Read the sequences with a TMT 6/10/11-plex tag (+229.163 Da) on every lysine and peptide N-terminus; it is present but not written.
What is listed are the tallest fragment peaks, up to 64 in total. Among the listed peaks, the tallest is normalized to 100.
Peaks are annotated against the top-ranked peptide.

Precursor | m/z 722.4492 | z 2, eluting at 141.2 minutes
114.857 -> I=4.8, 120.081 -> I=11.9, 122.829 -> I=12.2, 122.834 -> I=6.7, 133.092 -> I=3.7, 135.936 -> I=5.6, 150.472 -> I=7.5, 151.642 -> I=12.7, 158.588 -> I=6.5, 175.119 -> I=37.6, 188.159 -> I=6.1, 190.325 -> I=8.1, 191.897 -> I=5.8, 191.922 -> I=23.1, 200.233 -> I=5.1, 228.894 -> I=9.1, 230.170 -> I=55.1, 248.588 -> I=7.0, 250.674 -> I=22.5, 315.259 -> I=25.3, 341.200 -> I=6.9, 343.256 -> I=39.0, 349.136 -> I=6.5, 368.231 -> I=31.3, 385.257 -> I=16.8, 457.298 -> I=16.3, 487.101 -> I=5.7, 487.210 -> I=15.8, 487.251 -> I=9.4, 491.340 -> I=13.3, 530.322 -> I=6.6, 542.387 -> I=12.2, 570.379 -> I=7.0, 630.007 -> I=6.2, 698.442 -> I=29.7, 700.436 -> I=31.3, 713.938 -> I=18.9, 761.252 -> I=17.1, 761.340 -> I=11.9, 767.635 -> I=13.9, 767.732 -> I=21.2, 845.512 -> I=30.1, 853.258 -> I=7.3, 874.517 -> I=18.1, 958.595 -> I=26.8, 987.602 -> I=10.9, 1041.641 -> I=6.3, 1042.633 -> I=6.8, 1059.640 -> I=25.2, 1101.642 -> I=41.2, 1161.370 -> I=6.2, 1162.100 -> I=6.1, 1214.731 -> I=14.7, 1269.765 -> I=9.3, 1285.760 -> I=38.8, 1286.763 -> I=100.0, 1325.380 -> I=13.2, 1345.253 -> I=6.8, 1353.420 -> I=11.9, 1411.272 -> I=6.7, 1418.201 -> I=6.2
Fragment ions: 230.170: tag ion, 1101.642: y9, 343.256: b1, 175.119: y1, 368.231: y3-NH3, 845.512: b5, 698.442: b4, 958.595: b6, 315.259: a1, 1059.640: b7, 713.938: precursor-NH3²⁺, 874.517: y7, 385.257: y3, 457.298: b2, 542.387: a3, 120.081: imm. F, 987.602: y8, 570.379: b3, 1041.641: b7-H2O
Peptide candidates: {"INIQFLTPLR": "99%"}
Matched intensity: 46%
Cleavages seen: 8 of 9
Measured neutral mass: 1442.884 Da

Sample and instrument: Organism(s): Lacticaseibacillus rhamnosus. The peptides result from digestion with trypsin. Precursors were fragmented using HCD.